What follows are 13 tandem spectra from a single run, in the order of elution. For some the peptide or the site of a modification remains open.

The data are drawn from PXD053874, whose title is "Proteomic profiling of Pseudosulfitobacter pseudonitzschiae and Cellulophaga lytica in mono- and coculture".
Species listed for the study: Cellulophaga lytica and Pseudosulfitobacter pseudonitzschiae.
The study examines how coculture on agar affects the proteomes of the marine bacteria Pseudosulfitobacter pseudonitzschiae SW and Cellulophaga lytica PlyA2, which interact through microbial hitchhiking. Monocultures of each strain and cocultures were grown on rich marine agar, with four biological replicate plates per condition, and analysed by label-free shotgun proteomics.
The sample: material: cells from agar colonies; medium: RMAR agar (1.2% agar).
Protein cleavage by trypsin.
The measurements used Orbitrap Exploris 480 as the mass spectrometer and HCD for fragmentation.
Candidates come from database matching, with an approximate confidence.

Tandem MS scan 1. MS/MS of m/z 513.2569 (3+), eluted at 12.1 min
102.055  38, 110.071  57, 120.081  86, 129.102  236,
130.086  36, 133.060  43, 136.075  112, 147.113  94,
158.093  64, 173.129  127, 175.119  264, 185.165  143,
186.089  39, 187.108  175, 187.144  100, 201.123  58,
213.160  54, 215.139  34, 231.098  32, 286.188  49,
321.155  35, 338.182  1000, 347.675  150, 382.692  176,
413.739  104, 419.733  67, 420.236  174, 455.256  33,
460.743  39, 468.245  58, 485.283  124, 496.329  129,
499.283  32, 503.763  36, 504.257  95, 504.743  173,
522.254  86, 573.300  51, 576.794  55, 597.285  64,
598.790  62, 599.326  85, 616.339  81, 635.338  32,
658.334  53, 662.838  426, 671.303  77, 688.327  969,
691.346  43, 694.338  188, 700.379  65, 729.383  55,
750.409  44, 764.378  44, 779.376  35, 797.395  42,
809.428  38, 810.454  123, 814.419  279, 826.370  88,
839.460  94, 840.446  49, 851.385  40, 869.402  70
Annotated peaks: 147.113 = y1 +K, 468.245 = y4 +TYG, 597.285 = y5 +E, 694.338 = y6 +P, 347.675 = y6 2+, 504.743 = y9 2+ +EAN, 231.098 = b2 +TE, 658.334 = b6, 729.383 = b7 +A, 129.102 = y1-H2O, 130.086 = y1-NH3, 187.108 = y2-NH3, 321.155 = b6-NH3 2+, 102.055 = imm E, 136.075 = imm Y
Best candidate: TEKAVEANPETYGK at M+1 [probable]
Bonds covered: 8 of 13
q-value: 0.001
Stretches of unproven order: T1-E2, K3-V5, T11-G13

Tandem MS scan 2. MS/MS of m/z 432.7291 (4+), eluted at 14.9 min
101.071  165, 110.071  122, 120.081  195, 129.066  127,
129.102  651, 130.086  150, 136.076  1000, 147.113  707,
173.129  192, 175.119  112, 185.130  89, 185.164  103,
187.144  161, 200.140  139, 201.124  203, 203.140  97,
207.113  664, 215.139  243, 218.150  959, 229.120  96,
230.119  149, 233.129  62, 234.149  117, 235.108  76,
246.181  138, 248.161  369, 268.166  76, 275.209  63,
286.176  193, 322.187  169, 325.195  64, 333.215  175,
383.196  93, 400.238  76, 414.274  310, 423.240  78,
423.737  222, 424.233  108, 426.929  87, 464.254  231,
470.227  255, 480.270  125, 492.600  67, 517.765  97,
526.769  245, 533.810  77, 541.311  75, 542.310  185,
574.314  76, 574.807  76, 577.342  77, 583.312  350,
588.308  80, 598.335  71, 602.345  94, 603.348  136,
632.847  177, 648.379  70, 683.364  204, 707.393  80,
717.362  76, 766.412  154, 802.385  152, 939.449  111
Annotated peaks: 147.113 = y1 +K, 275.209 = y2 +K, 802.385 = y7, 939.449 = y8 +H, 470.227 = y8 2+, 526.769 = y9 2+ +L, 583.312 = y10 2+ +I, 632.847 = y11 2+ +V, 683.364 = y12 2+ +T, 235.108 = b2 +AY, 129.102 = y1-H2O, 130.086 = y1-NH3, 517.765 = y9-H2O 2+, 207.113 = a2, 110.071 = imm H, 136.076 = imm Y
Best candidate: AYGATVILHTDHCAKK [probable]

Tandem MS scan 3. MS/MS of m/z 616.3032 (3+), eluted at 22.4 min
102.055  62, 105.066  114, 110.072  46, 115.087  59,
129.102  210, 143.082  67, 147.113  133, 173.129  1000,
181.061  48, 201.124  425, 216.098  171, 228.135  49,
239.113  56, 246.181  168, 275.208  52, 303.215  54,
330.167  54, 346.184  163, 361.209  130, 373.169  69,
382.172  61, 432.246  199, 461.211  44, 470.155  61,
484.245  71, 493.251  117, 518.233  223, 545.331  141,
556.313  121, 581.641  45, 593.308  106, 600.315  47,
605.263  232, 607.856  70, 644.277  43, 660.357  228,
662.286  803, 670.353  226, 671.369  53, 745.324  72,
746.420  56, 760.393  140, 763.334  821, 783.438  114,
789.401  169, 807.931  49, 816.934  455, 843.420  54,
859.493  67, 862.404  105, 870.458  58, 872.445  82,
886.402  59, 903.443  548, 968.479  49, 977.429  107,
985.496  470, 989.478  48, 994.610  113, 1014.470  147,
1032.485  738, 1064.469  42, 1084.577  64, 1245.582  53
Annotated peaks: 346.184 = y3 +NGR, 461.211 = y4 +D, 518.233 = y5 +G, 605.263 = y6 +S, 662.286 = y7 +G, 763.334 = y8 +T, 382.172 = y8 2+, 862.404 = y9 +V, 977.429 = y10 +D, 1064.469 = y11 +S, 143.082 = b2 +AA, 556.313 = b6, 670.353 = b7 +N, 783.438 = b8 +L, 985.496 = b10 +SD, 493.251 = b10 2+, 593.308 = b12 2+ +VT, 644.277 = y7-H2O, 745.324 = y8-H2O, 373.169 = y8-H2O 2+, 968.479 = b10-NH3, 484.245 = b10-H2O 2+, 115.087 = a2, 173.129 = internal-LS-CO, 201.124 = internal-LS, 228.135 = internal-IN
Best candidate: AADKGINLSDVTGSGDNGR [confident]
Bonds covered: 12 of 18
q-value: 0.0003
Stretches of unproven order: D3-I6, N17-R19

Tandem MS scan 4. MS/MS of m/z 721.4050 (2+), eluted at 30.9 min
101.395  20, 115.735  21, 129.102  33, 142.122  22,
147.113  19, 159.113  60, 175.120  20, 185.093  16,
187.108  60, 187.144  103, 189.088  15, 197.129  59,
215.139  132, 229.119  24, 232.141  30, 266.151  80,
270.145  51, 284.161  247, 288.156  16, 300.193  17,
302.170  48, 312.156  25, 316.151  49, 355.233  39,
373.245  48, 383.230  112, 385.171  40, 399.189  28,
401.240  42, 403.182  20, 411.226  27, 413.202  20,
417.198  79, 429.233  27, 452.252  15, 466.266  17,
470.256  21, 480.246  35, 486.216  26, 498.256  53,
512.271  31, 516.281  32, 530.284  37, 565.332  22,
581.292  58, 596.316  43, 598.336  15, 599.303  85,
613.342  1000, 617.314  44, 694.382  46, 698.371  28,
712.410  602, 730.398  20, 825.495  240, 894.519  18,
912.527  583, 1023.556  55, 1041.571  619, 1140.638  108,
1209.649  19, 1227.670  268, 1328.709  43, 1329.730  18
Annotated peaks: 175.120 = y1 +R, 232.141 = y2 +G, 613.342 = y6, 712.410 = y7 +V, 825.495 = y8 +I, 912.527 = y9 +S, 1041.571 = y10 +E, 1140.638 = y11 +V, 1227.670 = y12 +S, 1328.709 = y13 +T, 215.139 = b2 +IT, 302.170 = b3 +S, 401.240 = b4 +V, 530.284 = b5 +E, 617.314 = b6 +S, 730.398 = b7 +I, 596.316 = y6-NH3, 894.519 = y9-H2O, 1209.649 = y12-H2O, 197.129 = b2-H2O, 284.161 = b3-H2O, 383.230 = b4-H2O, 512.271 = b5-H2O, 599.303 = b6-H2O, 187.144 = a2, 373.245 = a4, 159.113 = internal-SV-CO, 187.108 = internal-SV, 189.088 = internal-TS, 229.119 = internal-VE, 270.145 = internal-TSV-H2O, 288.156 = internal-TSV, 300.193 = internal-SIV, 316.151 = internal-SVE, 403.182 = internal-SVES, 417.198 = internal-TSVE, 429.233 = internal-VESI
Best candidate: ITSVESIVPNGLGR [confident]
Bonds covered: 10 of 13
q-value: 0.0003
Stretches of unproven order: P9-L12

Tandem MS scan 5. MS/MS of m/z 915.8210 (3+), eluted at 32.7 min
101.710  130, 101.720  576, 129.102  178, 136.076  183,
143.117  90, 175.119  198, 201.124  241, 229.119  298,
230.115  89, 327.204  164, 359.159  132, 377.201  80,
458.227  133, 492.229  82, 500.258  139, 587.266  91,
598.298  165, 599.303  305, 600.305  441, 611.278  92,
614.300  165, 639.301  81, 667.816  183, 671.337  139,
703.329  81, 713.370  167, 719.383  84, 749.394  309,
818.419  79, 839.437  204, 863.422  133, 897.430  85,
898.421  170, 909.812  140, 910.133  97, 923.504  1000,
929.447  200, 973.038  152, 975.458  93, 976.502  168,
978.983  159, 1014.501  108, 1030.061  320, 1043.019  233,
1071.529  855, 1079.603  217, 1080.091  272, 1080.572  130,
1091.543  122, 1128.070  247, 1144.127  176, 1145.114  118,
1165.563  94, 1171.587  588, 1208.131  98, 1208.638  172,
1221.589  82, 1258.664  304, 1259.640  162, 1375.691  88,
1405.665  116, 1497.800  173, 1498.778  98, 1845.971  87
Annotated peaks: 377.201 = y3 +TEK, 492.229 = y4 +D, 719.383 = y6 +KV, 1375.691 = y12, 818.419 = y14 2+ +FI, 1845.971 = y16 +PL, 923.504 = y16 2+, 973.038 = y17 2+ +V, 1030.061 = y18 2+ +N, 1079.603 = y19 2+ +V, 1144.127 = y20 2+ +E, 1208.131 = y22 2+ +GA, 1258.664 = y23 2+ +T, 229.119 = b2 +VE, 458.227 = b5 +TGA, 587.266 = b6 +E, 129.102 = y1-H2O, 201.124 = a2, 909.812 = precursor-NH3 3+, 230.115 = internal-TGA, 359.159 = internal-ETGA, 1208.638 = y22 2+ 13C
Best candidate: VETGAEVNVPLFINEGDKIKVDTEK at M+1 [confident]
Bonds covered: 12 of 24
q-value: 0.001
Stretches of unproven order: V1-E2, G4-A5, P10-L11, F12-I13, N14-I19, K20-V21, T23-K25

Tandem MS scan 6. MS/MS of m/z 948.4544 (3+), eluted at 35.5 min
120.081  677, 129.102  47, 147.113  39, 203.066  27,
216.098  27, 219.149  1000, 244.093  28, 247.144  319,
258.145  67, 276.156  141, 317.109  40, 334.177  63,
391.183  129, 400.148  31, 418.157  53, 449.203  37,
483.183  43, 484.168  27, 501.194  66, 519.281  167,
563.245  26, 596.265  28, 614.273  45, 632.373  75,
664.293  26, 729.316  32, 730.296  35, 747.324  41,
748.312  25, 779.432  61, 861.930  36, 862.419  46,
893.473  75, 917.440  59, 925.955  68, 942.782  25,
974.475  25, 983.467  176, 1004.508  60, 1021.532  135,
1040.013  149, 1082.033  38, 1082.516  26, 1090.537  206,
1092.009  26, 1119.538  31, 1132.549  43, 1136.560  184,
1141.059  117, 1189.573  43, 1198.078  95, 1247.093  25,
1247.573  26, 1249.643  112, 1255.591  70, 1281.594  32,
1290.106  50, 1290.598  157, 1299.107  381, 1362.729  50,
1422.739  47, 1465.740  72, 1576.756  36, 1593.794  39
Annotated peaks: 147.113 = y1 +K, 276.156 = y2 +E, 391.183 = y3 +D, 519.281 = y4 +K, 779.432 = y6 +FI, 893.473 = y7 +N, 1021.532 = y8 +Q, 1136.560 = y9 +D, 1249.643 = y10 +L, 1362.729 = y11 +L, 1465.740 = y12 +C, 1593.794 = y13 +Q, 861.930 = y14 2+ +E, 925.955 = y15 2+ +Q, 983.467 = y16 2+ +D, 1040.013 = y17 2+ +L, 1090.537 = y18 2+ +T, 1141.059 = y19 2+ +T, 1198.078 = y20 2+ +N, 1255.591 = y21 2+ +D, 1299.107 = y22 2+ +S, 247.144 = b2 +FV, 334.177 = b3 +S, 449.203 = b4 +D, 563.245 = b5 +N, 664.293 = b6 +T, 129.102 = y1-H2O, 258.145 = y2-H2O, 1004.508 = y8-NH3, 1119.538 = y9-NH3, 1576.756 = y13-NH3, 917.440 = y15-NH3 2+, 1132.549 = y19-NH3 2+, 1189.573 = y20-NH3 2+, 1290.106 = y22-H2O 2+, 1290.598 = y22-NH3 2+, 748.312 = b7-NH3, 219.149 = a2, 942.782 = precursor-NH3 3+, 203.066 = internal-SD, 216.098 = internal-NT, 244.093 = internal-DQ, 317.109 = internal-SDN, 418.157 = internal-SDNT, 501.194 = internal-DQEQ, 120.081 = imm F
Best candidate: FVSDNTTLDQEQCLLDQNFIKDEK [probable]

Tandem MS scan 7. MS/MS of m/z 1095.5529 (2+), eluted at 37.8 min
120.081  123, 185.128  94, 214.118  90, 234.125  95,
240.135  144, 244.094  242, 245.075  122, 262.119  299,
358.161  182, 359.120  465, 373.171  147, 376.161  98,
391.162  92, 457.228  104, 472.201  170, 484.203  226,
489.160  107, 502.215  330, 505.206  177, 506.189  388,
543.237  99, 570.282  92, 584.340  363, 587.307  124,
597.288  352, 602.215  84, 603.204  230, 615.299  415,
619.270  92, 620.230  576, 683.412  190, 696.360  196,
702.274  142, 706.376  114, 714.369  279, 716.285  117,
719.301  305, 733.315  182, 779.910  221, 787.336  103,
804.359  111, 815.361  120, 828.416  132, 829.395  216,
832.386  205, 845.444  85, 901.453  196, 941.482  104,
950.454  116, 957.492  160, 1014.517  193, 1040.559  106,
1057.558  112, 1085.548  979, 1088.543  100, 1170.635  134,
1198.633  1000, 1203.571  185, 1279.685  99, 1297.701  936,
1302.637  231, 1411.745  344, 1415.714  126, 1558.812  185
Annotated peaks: 373.171 = b4, 502.215 = b5 +E, 615.299 = b6 +I, 714.369 = b7 +V, 829.395 = b8 +D, 957.492 = b9 +K, 1014.517 = b10 +G, 1085.548 = b11 +A, 1198.633 = b12 +I, 1297.701 = b13 +V, 1411.745 = b14 +N, 706.376 = b14 2+, 1558.812 = b15 +F, 779.910 = b15 2+, 901.453 = b17 2+ +NE, 240.135 = b3-H2O, 484.203 = b5-H2O, 597.288 = b6-H2O, 696.360 = b7-H2O, 1279.685 = b13-H2O, 828.416 = b16-NH3 2+, 950.454 = b18-NH3 2+, 587.307 = a6, 1057.558 = a11, 1170.635 = a12, 185.128 = internal-AI, 214.118 = internal-VN, 234.125 = internal-NF-CO, 244.094 = internal-NE, 245.075 = internal-DE, 262.119 = internal-NF, 358.161 = internal-DEI, 359.120 = internal-NED, 376.161 = internal-NFN, 391.162 = internal-FNE, 457.228 = internal-VDEI, 472.201 = internal-NEDI, 505.206 = internal-NFNE, 506.189 = internal-FNED, 120.081 = imm F
Best candidate: GTVDEIVDKGAIVNFNEDIAA [confident]
Bonds covered: 13 of 20
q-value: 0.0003
Stretches of unproven order: G1-D4, N16-E17, D18-A21

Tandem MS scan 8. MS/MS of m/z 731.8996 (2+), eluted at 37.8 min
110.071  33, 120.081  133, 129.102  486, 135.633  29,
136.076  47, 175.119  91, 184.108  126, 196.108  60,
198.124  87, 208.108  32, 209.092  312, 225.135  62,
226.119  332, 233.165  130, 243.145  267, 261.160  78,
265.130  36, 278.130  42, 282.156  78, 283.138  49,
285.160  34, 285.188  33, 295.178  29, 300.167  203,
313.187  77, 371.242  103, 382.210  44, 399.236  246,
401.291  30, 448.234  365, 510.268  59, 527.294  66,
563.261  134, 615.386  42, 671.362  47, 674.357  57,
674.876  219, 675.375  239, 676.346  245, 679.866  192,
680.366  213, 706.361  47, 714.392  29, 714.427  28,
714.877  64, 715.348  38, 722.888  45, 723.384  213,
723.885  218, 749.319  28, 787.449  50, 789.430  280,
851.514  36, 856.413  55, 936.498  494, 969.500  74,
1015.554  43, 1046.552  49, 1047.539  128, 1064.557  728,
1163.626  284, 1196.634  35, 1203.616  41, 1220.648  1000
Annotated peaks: 175.119 = y1 +R, 278.130 = y2 +C, 448.234 = y4 +AV, 563.261 = y5 +D, 676.346 = y6 +L, 789.430 = y7 +L, 936.498 = y8 +F, 1064.557 = y9 +Q, 1163.626 = y10 +V, 1220.648 = y11 +G, 674.876 = y12 2+ +K, 243.145 = b2 +NK, 300.167 = b3 +G, 399.236 = b4 +V, 527.294 = b5 +Q, 674.357 = b6 +F, 787.449 = b7 +L, 1015.554 = b9 +LD, 1046.552 = y9-H2O, 1047.539 = y9-NH3, 1203.616 = y11-NH3, 225.135 = b2-H2O, 226.119 = b2-NH3, 282.156 = b3-H2O, 283.138 = b3-NH3, 382.210 = b4-NH3, 510.268 = b5-NH3, 371.242 = a4, 722.888 = precursor-H2O 2+, 723.384 = precursor-NH3 2+, 233.165 = internal-FL-CO, 261.160 = internal-FL, 120.081 = imm F, 675.375 = y12 2+ 13C, 723.885 = precursor-NH3 2+ 13C
Best candidate: NKGVQFLLDAVCR [probable]

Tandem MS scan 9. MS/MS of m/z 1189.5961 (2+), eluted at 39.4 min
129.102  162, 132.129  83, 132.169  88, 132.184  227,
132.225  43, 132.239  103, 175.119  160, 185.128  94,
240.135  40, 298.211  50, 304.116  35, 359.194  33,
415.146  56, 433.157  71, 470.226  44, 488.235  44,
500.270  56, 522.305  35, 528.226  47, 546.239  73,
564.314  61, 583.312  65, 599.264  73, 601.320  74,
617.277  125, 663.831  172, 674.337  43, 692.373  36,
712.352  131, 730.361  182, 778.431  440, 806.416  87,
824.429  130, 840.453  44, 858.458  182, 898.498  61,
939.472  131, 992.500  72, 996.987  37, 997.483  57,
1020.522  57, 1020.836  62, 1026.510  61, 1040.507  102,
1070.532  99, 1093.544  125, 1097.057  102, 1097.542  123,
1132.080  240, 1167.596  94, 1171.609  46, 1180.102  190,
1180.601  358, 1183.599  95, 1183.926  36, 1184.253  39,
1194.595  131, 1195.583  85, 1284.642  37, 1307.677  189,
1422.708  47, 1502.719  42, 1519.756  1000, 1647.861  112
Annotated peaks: 175.119 = y1 +R, 564.314 = y4 +FLE, 692.373 = y5 +Q, 806.416 = y6 +N, 992.500 = y7 +W, 1093.544 = y8 +T, 1194.595 = y9 +T, 1307.677 = y10 +L, 1422.708 = y11 +D, 1519.756 = y12 +P, 1647.861 = y13 +K, 824.429 = y13 2+, 939.472 = y15 2+ +TE, 996.987 = y16 2+ +D, 1040.507 = y17 2+ +S, 185.128 = b2 +LA, 298.211 = b3 +L, 500.270 = b5 +SD, 601.320 = b6 +T, 730.361 = b7 +E, 858.458 = b8 +K, 1070.532 = b10 +PD, 1502.719 = y12-NH3, 583.312 = b6-H2O, 712.352 = b7-H2O, 840.453 = b8-H2O, 1180.102 = precursor-H2O 2+, 1180.601 = precursor-NH3 2+, 304.116 = internal-SDT, 359.194 = internal-TEK, 433.157 = internal-SDTE, 470.226 = internal-EKPD, 997.483 = y16 2+ 13C
Best candidate: LALSDTEKPDLTTWNQFLER at M+1 [probable]
Bonds covered: 16 of 19
Stretches of unproven order: L1-A2, F17-E19

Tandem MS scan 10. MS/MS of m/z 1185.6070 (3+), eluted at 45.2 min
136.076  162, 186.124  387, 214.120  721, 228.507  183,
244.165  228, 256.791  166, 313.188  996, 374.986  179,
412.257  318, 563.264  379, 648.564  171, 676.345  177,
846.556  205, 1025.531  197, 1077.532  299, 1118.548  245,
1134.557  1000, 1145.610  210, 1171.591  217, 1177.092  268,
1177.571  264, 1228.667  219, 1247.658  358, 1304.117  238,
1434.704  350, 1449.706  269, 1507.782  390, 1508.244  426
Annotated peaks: 563.264 = y5, 676.345 = y6 +I, 1077.532 = y10, 1134.557 = y11 +G, 1247.658 = y12 +I, 1507.782 = y28 2+, 214.120 = b2 +NV, 313.188 = b3 +V, 412.257 = b4 +V, 1449.706 = b13-NH3, 186.124 = a2
Best candidate: NVVVEPFTTIHNN[+0.9840]VVIGEGTWIGSNVTIMEGAR [possible]; NVVVEPFTTIHN[+0.9840]NVVIGEGTWIGSNVTIMEGAR [possible]

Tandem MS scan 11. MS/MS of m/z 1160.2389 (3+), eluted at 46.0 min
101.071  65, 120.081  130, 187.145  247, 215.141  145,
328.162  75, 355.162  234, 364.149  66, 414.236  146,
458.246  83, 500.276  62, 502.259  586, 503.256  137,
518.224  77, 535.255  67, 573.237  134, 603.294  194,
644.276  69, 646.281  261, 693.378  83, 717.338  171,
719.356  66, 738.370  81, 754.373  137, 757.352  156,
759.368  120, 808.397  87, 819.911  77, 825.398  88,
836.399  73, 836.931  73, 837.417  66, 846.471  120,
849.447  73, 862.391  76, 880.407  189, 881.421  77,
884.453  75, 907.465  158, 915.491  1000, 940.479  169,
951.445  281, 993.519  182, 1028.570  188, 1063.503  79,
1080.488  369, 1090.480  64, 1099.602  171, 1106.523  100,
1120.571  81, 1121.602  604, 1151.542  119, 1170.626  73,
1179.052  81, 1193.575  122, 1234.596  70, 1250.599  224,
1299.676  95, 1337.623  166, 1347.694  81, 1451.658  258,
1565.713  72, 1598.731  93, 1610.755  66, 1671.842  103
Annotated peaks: 502.259 = y4, 603.294 = y5 +T, 717.338 = y6 +N, 880.407 = y7 +Y, 951.445 = y8 +A, 1080.488 = y9 +E, 1193.575 = y10 +I, 1250.599 = y11 +G, 1337.623 = y12 +S, 1451.658 = y13 +N, 1598.731 = y14 +F, 1179.052 = y20 2+, 215.141 = b2 +TI, 500.276 = b5 +VDA, 846.471 = b8 +FKA, 1121.602 = b10 +FQ, 1347.694 = b12 +PE, 738.370 = b13 2+ +Q, 819.911 = b14 2+ +Y, 940.479 = b16 2+ +QL, 862.391 = y7-H2O, 187.145 = a2, 355.162 = internal-QPE, 364.149 = internal-EAY, 518.224 = internal-PEQY, 646.281 = internal-PEQYQ, 759.368 = internal-PEQYQL, 101.071 = imm Q, 120.081 = imm F
Best candidate: TIVDAFKAFQPEQYQLFNSGIEAYNTPEEK at M+1 [confident]
Bonds covered: 18 of 29
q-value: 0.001
Stretches of unproven order: T1-I2, V3-A5, F6-A8, F9-Q10, P11-E12, Q15-L16, P27-K30

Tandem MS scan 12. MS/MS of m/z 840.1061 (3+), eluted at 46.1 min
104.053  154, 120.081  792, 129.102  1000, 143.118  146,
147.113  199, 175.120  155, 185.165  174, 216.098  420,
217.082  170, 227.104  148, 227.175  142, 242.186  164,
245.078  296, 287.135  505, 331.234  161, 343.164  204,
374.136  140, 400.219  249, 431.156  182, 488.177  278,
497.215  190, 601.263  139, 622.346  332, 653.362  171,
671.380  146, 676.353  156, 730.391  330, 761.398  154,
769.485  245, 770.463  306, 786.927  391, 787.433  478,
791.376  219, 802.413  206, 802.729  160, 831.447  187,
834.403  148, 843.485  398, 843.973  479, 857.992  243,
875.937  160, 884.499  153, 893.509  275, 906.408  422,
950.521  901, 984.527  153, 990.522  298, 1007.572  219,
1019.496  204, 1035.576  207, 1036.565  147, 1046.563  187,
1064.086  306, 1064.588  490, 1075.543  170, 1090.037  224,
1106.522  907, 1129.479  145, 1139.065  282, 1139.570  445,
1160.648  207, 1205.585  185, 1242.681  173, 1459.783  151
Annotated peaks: 175.120 = y1 +R, 761.398 = y6, 1160.648 = y10, 1459.783 = y13 +NNA, 730.391 = y13 2+, 786.927 = y14 2+ +I, 950.521 = y17 2+ +DVL, 1035.576 = y19 2+ +GI, 1064.086 = y20 2+ +G, 245.078 = b2 +ED, 884.499 = y16-NH3 2+, 374.136 = b3-H2O, 431.156 = b4-H2O, 488.177 = b5-H2O, 601.263 = b6-H2O, 217.082 = a2, 343.164 = internal-DNL, 104.053 = imm M, 120.081 = imm F, 787.433 = y14 2+ 13C, 1064.588 = y20 2+ 13C
Best candidate: EDFGGIDVLINNAGITKDNLLMR [confident]
Bonds covered: 9 of 22
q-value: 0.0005
Stretches of unproven order: E1-D2, G5-I6, D7-L9, N11-A13, G14-K17, D18-M22

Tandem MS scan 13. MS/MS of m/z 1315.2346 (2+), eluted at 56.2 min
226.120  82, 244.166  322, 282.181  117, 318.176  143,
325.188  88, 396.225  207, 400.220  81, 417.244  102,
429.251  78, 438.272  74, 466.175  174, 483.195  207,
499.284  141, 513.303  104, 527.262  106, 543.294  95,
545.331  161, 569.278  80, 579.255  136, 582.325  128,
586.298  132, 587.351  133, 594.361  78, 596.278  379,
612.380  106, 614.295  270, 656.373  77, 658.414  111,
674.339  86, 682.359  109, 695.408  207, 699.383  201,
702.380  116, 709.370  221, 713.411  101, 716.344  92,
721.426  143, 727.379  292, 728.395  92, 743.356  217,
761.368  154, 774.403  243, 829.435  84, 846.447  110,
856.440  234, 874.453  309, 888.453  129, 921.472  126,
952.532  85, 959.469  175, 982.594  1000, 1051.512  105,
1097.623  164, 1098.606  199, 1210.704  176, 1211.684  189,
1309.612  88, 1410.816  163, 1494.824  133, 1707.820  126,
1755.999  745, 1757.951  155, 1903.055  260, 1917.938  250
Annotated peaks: 244.166 = y2 +PK, 545.331 = y5 +TSI, 658.414 = y6 +I, 982.594 = y9 +PQV, 1097.623 = y10 +D, 1210.704 = y11 +L, 1410.816 = y13 +SI, 1755.999 = y16 +PTF, 1903.055 = y17 +F, 614.295 = b7, 727.379 = b8 +L, 874.453 = b9 +F, 596.278 = b7-H2O, 709.370 = b8-H2O, 856.440 = b9-H2O, 586.298 = a7, 699.383 = a8, 226.120 = internal-PQ, 282.181 = internal-PAL, 325.188 = internal-PQV, 429.251 = internal-PALF, 438.272 = internal-PQVI
Best candidate: LSMGGPALFPTFSILDPQVITSIPK [probable]
Bonds covered: 10 of 24
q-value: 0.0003
Stretches of unproven order: L1-A7, P10-F12, S13-I14, P17-V19, T21-I23, P24-K25